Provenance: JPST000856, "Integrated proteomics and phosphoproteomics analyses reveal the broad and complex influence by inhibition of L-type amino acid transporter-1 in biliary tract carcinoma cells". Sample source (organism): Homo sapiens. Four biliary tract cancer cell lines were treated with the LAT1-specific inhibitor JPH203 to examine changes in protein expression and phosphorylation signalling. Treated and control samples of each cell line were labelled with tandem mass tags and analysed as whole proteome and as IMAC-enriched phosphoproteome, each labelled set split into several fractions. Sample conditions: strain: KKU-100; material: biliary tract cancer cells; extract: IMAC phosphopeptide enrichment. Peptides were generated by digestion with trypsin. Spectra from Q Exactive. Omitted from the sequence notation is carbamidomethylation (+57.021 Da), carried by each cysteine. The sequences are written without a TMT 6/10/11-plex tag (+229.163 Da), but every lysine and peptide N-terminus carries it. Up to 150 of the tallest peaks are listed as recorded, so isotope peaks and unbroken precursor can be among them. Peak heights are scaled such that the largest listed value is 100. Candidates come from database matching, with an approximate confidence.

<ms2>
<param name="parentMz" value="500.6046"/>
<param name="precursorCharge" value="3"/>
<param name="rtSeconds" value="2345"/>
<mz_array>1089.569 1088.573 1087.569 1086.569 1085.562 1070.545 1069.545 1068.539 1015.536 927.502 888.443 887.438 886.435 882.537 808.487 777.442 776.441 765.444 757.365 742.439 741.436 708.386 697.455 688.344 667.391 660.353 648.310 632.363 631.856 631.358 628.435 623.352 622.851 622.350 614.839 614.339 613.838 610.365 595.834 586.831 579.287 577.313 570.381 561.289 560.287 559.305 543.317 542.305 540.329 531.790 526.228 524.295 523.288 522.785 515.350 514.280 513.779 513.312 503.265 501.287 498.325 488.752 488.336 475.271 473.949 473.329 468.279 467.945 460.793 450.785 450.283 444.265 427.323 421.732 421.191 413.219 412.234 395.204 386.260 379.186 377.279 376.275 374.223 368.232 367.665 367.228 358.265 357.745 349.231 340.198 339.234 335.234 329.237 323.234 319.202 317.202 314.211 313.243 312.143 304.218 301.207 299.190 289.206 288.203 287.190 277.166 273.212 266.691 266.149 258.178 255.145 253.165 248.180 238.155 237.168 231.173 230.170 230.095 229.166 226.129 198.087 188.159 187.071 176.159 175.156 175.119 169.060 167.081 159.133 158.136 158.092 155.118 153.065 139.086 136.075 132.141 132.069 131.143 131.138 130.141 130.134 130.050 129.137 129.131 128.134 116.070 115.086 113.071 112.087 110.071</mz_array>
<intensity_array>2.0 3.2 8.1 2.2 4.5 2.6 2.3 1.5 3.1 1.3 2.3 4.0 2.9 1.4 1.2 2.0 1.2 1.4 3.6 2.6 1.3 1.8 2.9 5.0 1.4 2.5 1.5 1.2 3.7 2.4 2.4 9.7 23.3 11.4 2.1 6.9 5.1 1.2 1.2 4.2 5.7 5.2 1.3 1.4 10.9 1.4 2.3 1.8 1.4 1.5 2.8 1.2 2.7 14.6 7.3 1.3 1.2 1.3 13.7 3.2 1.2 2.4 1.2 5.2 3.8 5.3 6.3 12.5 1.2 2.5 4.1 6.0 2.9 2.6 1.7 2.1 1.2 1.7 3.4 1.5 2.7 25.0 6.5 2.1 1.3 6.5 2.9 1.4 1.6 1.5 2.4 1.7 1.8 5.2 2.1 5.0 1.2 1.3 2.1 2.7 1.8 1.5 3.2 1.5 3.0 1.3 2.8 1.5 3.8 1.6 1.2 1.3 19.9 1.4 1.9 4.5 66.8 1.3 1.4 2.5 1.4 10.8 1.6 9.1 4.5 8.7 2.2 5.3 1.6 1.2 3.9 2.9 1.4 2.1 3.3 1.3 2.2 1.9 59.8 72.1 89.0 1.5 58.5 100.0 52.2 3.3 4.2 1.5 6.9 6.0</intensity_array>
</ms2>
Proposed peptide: SGEGQS[+79.9663]LRK, probability 99%
PTMs: phosphorylation on S6
Elemental formula: C54[13C]8H109N16[15N]2O22P
Precursor mass error: +0.6 ppm
Cleavages seen: 8 of 8
Protein: Ubiquitin recognition factor in ER-associated degradation protein 1 (UFD1, Q92890)
Protein positions: 294-302
Precursor neutral mass: 1498.792 Da
Specificity: one end was not made by the enzyme
Order taken from the database: none
Assignments: y1 +K = 376.275; y2++ +R = 266.691; y3++ +L = 323.234; y8+++ = 395.204; b1 +S = 317.202; b2 +G = 374.223; b3 +E = 503.265; b4 +G = 560.287; b5 +Q = 688.344; y1-H2O = 358.265; y2-NH3 = 515.350; y2-NH3++ = 258.178; y3-NH3 = 628.435; y4-H3PO4++ = 357.745; y6-H3PO4++ = 450.283; y8-H3PO4++ = 543.317; b6-H3PO4 = 757.365; b8-H3PO4++ = 513.779; a1 = 289.206; a3 = 475.271; a5 = 660.353; p-H3PO4+++ = 467.945; imm. R-NH3 = 112.087; intact tag = 230.170; reporter ion = 128.134; reporter ion = 129.131; reporter ion = 129.137; reporter ion = 130.134; reporter ion = 130.141; reporter ion = 131.138; reporter ion = 131.143; reporter ion isotope = 132.141; intact tag isotope = 231.173; y1 isotope = 377.279; y6-H3PO4++ isotope = 450.785; p-H3PO4+++ isotope = 468.279; b8-H3PO4++ isotope = 514.280; b4 isotope = 561.289